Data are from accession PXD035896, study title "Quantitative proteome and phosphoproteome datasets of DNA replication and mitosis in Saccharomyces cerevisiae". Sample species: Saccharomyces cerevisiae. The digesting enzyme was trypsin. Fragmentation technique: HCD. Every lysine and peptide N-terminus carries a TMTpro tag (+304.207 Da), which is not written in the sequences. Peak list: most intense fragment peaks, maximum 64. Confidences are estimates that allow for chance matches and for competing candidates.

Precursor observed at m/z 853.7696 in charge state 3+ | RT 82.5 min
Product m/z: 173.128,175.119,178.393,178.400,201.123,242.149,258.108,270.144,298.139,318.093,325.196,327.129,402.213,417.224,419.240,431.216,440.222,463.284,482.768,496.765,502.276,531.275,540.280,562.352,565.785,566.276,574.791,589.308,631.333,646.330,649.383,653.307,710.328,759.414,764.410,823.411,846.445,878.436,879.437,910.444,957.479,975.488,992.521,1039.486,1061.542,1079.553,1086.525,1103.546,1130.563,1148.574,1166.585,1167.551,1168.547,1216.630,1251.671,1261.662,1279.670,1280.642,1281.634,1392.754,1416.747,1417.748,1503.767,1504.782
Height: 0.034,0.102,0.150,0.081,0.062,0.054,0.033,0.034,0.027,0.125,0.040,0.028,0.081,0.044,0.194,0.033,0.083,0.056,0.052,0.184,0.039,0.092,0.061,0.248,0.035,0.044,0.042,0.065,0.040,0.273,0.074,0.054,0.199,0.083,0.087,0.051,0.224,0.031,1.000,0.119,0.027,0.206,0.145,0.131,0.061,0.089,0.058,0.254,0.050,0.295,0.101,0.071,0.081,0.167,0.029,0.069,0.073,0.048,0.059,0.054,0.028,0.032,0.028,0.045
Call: GTVSDDISSLLQESLGSM(+15.99)PFR, firm
Chemical formula: C103[13C]7H180N26[15N]2O39S
Calculated monoisotopic mass: 2558.2859 Da
Precursor mass error: +0.4 ppm
Matched intensity: 79%
Organism: Saccharomyces cerevisiae
Observed mass: 2558.287 Da
Stretches of unproven order: G1-T2, P19-F20
Labelled peaks: 173.128 [internal TV-CO], 175.119 [y1], 201.123 [internal TV], 242.149 [internal LQ], 258.108 [internal QE], 318.093 [internal SDD], 402.213 [y3-NH3], 419.240 [y3], 463.284 [b2], 502.276 [y4-CH4SO], 562.352 [b3], 566.276 [y4], 589.308 [y5-CH4SO], 646.330 [y6-CH4SO], 649.383 [b4], 653.307 [y5], 710.328 [y6], 759.414 [y7-CH4SO], 764.410 [b5], 823.411 [y7], 846.445 [y8-CH4SO], 879.437 [b6], 910.444 [y8], 975.488 [y9-CH4SO], 992.521 [b7], 1039.486 [y9], 1061.542 [b8-H2O], 1079.553 [b8], 1103.546 [y10-CH4SO], 1148.574 [b9-H2O], 1166.585 [b9], 1167.551 [y10], 1168.547 [y10 iso1], 1216.630 [y11-CH4SO], 1251.671 [a10], 1261.662 [b10-H2O], 1279.670 [b10], 1392.754 [b11], 1416.747 [y13-CH4SO], 1417.748 [y13-CH4SO iso1]